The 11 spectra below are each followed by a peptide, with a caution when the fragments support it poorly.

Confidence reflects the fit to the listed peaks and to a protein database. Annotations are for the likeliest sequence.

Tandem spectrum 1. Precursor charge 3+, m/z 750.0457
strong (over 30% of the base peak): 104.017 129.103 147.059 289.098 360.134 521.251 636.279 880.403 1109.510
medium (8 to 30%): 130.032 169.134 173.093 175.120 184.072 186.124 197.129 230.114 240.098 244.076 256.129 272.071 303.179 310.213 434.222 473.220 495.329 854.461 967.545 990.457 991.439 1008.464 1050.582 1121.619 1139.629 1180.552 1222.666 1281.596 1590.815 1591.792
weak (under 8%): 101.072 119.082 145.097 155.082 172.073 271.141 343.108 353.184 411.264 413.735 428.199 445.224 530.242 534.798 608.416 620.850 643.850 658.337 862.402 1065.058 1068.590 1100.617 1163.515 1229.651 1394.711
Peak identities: 175.120 = y1+, 303.179 = y2+, 434.222 = y3+, 521.251 = y4+, 636.279 = y5+, 880.403 = y7+, 1008.464 = y8+, 1109.510 = y9+, 1180.552 = y10+, 1281.596 = y11+, 1590.815 = y14+, 289.098 = b2+, 360.134 = b3+, 473.220 = b4+, 530.242 = b5+, 658.337 = b6+, 854.461 = b8+, 967.545 = b9+, 1068.590 = b10+, 534.798 = b10++, 1139.629 = b11+, 862.402 = y7-H2O+, 990.457 = y8-H2O+, 991.439 = y8-NH3+, 1163.515 = y10-NH3+, 272.071 = b2-NH3+, 343.108 = b3-NH3+, 1050.582 = b10-H2O+, 1121.619 = b11-H2O+, 1222.666 = b12-H2O+, 147.059 = a1+, 445.224 = a4+, 145.097 = internal TA-CO, 155.082 = internal TA-H2O, 169.134 = internal PV-CO, 173.093 = internal TA, 186.124 = internal GK, 197.129 = internal PV, 230.114 = internal TQ, 310.213 = internal PVI, 411.264 = internal PVIT, 101.072 = imm Q
Proposed peptide: C[+71.0371]NALGKPVITATQMLDSMQR
Est. probability: 0.90
Protein match: Pyruvate kinase (pyk, P80885)
Taxon: Bacillus subtilis

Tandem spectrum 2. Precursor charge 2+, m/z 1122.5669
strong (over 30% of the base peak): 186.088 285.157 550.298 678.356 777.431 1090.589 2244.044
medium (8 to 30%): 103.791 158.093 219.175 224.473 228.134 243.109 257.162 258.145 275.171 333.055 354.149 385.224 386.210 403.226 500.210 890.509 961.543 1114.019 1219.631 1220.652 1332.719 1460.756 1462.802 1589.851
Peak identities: 275.171 = y2+, 403.226 = y3+, 550.298 = y4+, 678.356 = y5+, 777.431 = y6+, 890.509 = y7+, 961.543 = y8+, 1090.589 = y9+, 1219.631 = y10+, 1332.719 = y11+, 1460.756 = y12+, 186.088 = b2+, 285.157 = b3+, 258.145 = y2-NH3+, 386.210 = y3-NH3+, 158.093 = a2+, 257.162 = a3+, 228.134 = internal VQ, 243.109 = internal QN, 500.210 = internal QNQE
Proposed peptide: NAVQNQEQLEEAIVQFQQK
Est. probability: 0.99
Protein match: Chromosome partition protein Smc (smc, P51834)
Taxon: Bacillus subtilis

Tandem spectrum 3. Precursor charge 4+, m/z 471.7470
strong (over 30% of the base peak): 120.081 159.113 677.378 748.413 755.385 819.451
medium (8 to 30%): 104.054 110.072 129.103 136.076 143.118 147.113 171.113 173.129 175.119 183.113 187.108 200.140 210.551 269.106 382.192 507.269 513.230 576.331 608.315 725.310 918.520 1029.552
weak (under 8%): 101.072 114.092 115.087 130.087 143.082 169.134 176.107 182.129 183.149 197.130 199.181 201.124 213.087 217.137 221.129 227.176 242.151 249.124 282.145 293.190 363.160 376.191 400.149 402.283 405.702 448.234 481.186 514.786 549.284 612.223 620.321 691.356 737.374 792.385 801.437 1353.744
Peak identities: none made
Proposed peptide: no confident match

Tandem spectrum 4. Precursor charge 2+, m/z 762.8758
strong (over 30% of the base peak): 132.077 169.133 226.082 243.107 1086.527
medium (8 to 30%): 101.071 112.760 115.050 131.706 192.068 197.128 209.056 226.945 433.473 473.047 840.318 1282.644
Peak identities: 1086.527 = y10+, 1282.644 = y12+, 243.107 = b2+, 226.082 = b2-NH3+, 101.071 = imm Q
Proposed peptide: NQPVGGFNYATQTK
Est. probability: 0.60
Could also be: other 0.40

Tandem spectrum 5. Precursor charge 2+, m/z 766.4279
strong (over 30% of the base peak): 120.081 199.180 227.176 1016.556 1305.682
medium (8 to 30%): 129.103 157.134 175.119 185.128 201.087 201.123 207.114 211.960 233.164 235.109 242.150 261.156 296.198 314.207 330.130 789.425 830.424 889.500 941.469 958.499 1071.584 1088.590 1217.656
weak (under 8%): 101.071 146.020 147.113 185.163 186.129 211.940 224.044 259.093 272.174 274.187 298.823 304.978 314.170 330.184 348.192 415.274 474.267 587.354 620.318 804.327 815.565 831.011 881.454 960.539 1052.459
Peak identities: 147.113 = y1+, 261.156 = y2+, 474.267 = y4+, 587.354 = y5+, 830.424 = y7+, 958.499 = y8+, 1071.584 = y9+, 1305.682 = y11+, 227.176 = b2+, 314.207 = b3+, 129.103 = y1-H2O+, 941.469 = y8-NH3+, 296.198 = b3-H2O+, 199.180 = a2+, 201.123 = internal IS, 207.114 = internal SF-CO, 235.109 = internal SF, 242.150 = internal LQ, 330.184 = internal ISF-H2O, 348.192 = internal ISF, 101.071 = imm Q, 120.081 = imm F
Proposed peptide: LISFLQNELNVNK
Est. probability: 0.99
Protein match: Isocitrate dehydrogenase [NADP] (icd, P39126)
Taxon: Bacillus subtilis

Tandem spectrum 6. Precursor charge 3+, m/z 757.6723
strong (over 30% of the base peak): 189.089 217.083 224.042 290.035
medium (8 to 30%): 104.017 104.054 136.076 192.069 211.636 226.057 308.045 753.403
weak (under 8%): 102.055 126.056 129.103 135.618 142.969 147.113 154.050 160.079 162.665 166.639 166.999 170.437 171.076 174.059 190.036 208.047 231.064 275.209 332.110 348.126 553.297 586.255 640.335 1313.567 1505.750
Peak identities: 147.113 = y1+, 275.209 = y2+, 553.297 = y4+, 640.335 = y5+, 753.403 = y6+, 1505.750 = y12+, 217.083 = b2+, 348.126 = b3+, 129.103 = y1-H2O+, 189.089 = a2+, 332.110 = internal TDD, 102.055 = imm E, 104.054 = imm M, 136.076 = imm Y
Proposed peptide: SEMTDDSPSYEYLLSYDKK
Est. probability: 0.90
Protein match: Uncharacterized membrane protein YvbJ (yvbJ, O32247)
Taxon: Bacillus subtilis

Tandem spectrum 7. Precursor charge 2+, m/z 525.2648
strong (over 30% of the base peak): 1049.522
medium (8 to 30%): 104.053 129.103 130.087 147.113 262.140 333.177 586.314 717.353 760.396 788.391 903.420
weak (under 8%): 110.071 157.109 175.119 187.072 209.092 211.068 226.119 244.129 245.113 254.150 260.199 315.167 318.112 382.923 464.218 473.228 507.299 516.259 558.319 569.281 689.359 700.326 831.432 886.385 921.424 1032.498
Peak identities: 147.113 = y1+, 262.140 = y2+, 333.177 = y3+, 464.218 = y4+, 473.228 = b4+, 586.314 = b5+, 717.353 = b6+, 788.391 = b7+, 903.420 = b8+, 129.103 = y1-H2O+, 130.087 = y1-NH3+, 244.129 = y2-H2O+, 245.113 = y2-NH3+, 315.167 = y3-H2O+, 569.281 = b5-NH3+, 700.326 = b6-NH3+, 886.385 = b8-NH3+, 558.319 = a5+, 689.359 = a6+, 760.396 = a7+, 516.259 = p-H2O++, 1049.522 = p+, 187.072 = internal AD, 318.112 = internal MAD, 104.053 = imm M
Proposed peptide: RC[+71.0371]AALMADK
Est. probability: 0.90
Protein match: Porphobilinogen deaminase (hemC, P16616)
Taxon: Bacillus subtilis

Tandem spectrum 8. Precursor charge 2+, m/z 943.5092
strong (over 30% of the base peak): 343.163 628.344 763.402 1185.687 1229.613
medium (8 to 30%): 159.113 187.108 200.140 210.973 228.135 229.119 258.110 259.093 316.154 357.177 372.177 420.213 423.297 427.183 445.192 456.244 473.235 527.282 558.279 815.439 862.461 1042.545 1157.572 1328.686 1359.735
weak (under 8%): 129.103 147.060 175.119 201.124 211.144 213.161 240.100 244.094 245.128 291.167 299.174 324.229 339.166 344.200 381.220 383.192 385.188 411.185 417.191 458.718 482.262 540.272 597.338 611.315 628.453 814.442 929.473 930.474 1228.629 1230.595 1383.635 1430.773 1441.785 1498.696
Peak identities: 291.167 = y3+, 420.213 = y4+, 763.402 = y7+, 862.461 = y8+, 1185.687 = y11+, 1359.735 = y12+, 1430.773 = y13+, 229.119 = b2+, 343.163 = b3+, 456.244 = b4+, 527.282 = b5+, 129.103 = y1-H2O+, 187.108 = y2-NH3+, 201.124 = a2+, 200.140 = internal NL-CO, 211.144 = internal PL, 213.161 = internal LV, 228.135 = internal NL, 244.094 = internal EN, 245.128 = internal PF, 299.174 = internal NLA, 324.229 = internal PLL, 339.166 = internal ENL-H2O, 357.177 = internal ENL, 385.188 = internal C[+71.0371]PL, 423.297 = internal PLLV
Proposed peptide: VENLAC[+71.0371]PLLVPFVESGK
Est. probability: 0.90
Protein match: Glutamate racemase 1 (racE, P94556)
Taxon: Bacillus subtilis

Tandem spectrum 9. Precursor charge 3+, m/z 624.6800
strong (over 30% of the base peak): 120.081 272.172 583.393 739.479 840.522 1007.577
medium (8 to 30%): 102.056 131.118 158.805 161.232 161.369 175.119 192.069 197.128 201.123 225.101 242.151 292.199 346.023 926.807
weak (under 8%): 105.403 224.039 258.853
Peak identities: 175.119 = y1+, 583.393 = y5+, 292.199 = y5++, 739.479 = y7+, 840.522 = y8+, 197.128 = internal VP, 201.123 = internal VT, 102.056 = imm E, 120.081 = imm F
Proposed peptide: TGGGVDVAFEVTGVPVVLR
Est. probability: 0.60
Could also be: other 0.40

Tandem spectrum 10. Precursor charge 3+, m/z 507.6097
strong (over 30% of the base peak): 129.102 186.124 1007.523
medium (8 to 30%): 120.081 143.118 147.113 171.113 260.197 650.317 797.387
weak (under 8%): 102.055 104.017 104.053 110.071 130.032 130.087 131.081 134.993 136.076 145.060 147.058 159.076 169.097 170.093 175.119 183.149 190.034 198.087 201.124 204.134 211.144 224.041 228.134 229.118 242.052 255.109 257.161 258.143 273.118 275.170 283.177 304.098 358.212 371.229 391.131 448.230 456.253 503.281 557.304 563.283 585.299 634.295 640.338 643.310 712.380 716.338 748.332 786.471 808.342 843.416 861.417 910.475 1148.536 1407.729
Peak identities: 147.113 = y1+, 260.197 = y2+, 563.283 = y4+, 650.317 = y5+, 797.387 = y6+, 910.475 = y7+, 1007.523 = y8+, 1407.729 = y13+, 171.113 = b2+, 258.143 = b3+, 129.102 = y1-H2O+, 130.087 = y1-NH3+, 371.229 = y3-H2O+, 143.118 = a2+, 257.161 = internal AGK, 273.118 = internal GSAG, 283.177 = internal GKP, 358.212 = internal PLF, 391.131 = internal SC[+71.0371]E, 748.332 = internal PLFSC[+71.0371]E, 102.055 = imm E, 120.081 = imm F
Proposed peptide: LGSAGKPLFSC[+71.0371]EIK
Est. probability: 0.90
Protein match: 2-succinylbenzoate--CoA ligase (menE, P23971)
Taxon: Bacillus subtilis

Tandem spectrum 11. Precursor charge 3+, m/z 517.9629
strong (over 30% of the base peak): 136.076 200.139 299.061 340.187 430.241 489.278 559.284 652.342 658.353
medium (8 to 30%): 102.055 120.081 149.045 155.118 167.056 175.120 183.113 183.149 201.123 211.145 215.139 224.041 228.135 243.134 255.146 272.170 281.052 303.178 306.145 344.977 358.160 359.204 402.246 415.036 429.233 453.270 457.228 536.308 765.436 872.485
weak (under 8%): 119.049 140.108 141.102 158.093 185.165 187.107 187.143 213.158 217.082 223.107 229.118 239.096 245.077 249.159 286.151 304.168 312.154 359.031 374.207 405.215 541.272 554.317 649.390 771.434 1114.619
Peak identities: 175.120 = y1+, 272.170 = y2+, 359.204 = y3+, 430.241 = y4+, 559.284 = y5+, 658.353 = y6+, 771.434 = y7+, 872.485 = y8+, 1114.619 = y10+, 228.135 = b2+, 158.093 = y1-NH3+, 255.146 = y2-NH3+, 541.272 = y5-H2O+, 200.139 = a2+, 340.187 = internal PLE, 453.270 = internal LPLE, 554.317 = internal PLELT, 102.055 = imm E
Proposed peptide: NLPLELTLVEASPR
Est. probability: 0.99
Protein match: Coproporphyrinogen III oxidase (cgoX, P32397)
Taxon: Bacillus subtilis

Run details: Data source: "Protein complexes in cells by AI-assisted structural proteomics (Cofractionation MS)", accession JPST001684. The sample material stems from Bacillus subtilis subsp. subtilis str. 168. The proteins were cleaved with trypsin. The spectra were recorded on Q Exactive.